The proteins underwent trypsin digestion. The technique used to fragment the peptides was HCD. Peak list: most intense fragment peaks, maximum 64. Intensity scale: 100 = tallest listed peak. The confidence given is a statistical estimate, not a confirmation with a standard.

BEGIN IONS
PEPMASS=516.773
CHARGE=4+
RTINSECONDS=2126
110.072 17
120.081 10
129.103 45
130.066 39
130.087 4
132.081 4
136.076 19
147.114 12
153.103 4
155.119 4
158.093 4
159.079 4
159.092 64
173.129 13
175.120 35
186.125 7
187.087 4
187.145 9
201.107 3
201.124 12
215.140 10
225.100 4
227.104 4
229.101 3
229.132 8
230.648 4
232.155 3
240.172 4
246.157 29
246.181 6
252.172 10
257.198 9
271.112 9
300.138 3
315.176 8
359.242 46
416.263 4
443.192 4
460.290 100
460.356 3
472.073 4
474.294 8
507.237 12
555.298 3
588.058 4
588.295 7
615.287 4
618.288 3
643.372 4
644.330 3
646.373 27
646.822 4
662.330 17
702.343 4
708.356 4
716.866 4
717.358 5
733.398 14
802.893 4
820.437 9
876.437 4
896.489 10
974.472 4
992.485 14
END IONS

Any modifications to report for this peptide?
Yes. To be listed: oxidation on M4.

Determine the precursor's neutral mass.
2063.063 Da; that is (m/z − 1.00728) times 4.

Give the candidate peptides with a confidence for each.
KKPM(+15.99)ASLDGKGDSSWTLAR (0.99)

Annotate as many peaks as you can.
175.120 y1 | 246.157 y2 | 359.242 y3 | 460.290 y4 | 230.648 y4^2+ | 646.373 y5 | 733.398 y6 | 820.437 y7 | 992.485 y9 | 646.822 y12^2+ | 257.198 b2 | 129.103 b2^2+ | 802.893 b15^2+ | 158.093 y1-NH3 | 229.132 y2-NH3 | 315.176 y5-NH3^2+ | 974.472 y9-H2O | 240.172 b2-NH3 | 555.298 b5-NH3 | 159.079 int(AS) | 173.129 int(SL-CO) | 186.125 int(GK) | 187.145 int(TL-CO) | 201.124 int(SL) | 215.140 int(TL) | 159.092 W immonium

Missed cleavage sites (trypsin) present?
The number of missed sites is 2: after K1 and K10.

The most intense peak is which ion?
The peak at m/z 460.290 is y4: the last 4 residues (TLAR), charge 1+.

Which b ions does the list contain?
b2 and b15.

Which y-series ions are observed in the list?
y1, y2, y3, y4, y5, y6, y7, y9 and y12.